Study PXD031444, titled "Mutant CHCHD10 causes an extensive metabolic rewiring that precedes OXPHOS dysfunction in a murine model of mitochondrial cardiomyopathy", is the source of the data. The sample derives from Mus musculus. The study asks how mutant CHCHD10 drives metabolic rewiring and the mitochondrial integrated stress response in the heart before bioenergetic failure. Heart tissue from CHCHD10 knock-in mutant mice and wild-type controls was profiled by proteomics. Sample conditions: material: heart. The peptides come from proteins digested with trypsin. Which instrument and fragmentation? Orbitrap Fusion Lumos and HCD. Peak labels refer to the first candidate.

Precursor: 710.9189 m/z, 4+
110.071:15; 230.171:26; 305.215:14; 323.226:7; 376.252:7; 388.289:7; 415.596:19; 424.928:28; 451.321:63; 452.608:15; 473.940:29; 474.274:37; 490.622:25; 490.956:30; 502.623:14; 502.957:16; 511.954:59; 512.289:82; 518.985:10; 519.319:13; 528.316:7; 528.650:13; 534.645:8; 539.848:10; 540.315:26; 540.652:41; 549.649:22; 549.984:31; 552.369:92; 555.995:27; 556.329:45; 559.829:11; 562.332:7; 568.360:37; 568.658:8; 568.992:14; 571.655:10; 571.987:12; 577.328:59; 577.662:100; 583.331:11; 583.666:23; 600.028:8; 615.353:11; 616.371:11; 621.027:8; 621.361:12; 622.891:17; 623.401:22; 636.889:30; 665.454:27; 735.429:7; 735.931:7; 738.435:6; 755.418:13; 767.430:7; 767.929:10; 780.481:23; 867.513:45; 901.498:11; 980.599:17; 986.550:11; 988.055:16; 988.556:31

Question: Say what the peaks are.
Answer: 110.071 -> imm H, 305.215 -> whole tag, 424.928 -> b7+++, 451.321 -> y1, 473.940 -> b8+++, 474.274 -> b8+++ isotope, 511.954 -> b9+++, 512.289 -> b9+++ isotope, 539.848 -> b5++, 549.649 -> b10+++, 549.984 -> b10+++ isotope, 552.369 -> y2, 568.360 -> b6++, 583.331 -> b11+++, 583.666 -> b11+++ isotope, 621.027 -> b12+++, 621.361 -> b12+++ isotope, 636.889 -> b7++, 665.454 -> y3, 767.430 -> b9++, 767.929 -> b9++ isotope, 780.481 -> y4, 867.513 -> y5, 980.599 -> y6, 986.550 -> y16-H2O++

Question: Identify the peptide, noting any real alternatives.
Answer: (tmtpro)-K(tmtpro)NGGLGHM(ox)NITLLSDITK(tmtpro)
ID confidence: 99%